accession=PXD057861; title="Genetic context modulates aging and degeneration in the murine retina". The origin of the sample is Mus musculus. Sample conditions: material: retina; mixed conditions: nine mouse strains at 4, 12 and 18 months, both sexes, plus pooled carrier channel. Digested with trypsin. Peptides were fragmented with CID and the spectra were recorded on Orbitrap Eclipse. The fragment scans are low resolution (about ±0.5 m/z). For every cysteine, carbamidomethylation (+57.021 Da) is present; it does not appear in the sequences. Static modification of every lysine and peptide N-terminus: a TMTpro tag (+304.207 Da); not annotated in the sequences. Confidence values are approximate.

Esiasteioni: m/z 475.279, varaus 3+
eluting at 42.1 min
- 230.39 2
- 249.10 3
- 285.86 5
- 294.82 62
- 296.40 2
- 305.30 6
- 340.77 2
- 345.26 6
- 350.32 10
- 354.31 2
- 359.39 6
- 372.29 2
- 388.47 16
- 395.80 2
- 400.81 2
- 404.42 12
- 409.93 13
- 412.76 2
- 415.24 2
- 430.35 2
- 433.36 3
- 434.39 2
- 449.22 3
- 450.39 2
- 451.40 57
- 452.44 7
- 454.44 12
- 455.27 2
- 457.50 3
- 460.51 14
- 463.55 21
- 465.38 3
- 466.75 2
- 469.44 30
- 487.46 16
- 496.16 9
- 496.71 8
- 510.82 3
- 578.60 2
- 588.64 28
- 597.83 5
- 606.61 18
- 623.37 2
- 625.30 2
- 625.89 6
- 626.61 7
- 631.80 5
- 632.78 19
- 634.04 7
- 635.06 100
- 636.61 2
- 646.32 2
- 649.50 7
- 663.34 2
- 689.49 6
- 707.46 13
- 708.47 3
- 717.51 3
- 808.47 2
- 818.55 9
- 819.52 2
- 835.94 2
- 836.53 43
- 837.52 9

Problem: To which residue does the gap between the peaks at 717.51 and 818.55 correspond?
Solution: A gap of 101.04 fits threonine (T), residue mass 101.05.

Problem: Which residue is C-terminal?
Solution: K = lysine.

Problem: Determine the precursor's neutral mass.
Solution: Applying (m/z − 1.00728) × 3 yields 1422.815 Da.

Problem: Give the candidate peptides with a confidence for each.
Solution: VAMTEHK - fairly confident

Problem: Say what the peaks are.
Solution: y2^2 294.82, b4^2 354.31, y3^2 359.39, b1 404.42, y4^2 or b5-H2O^2 409.93, y1-H2O 433.36, y1 451.40, y1 13C 452.44, precursor-H2O^3 469.44, b6^2 487.46, y6^2 510.82, b4-H2O 689.49, b4 707.46, b4 13C 708.47, y3 717.51, y4 818.55, y4 13C 819.52, b5 836.53, b5 13C 837.52

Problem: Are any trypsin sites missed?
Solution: None present.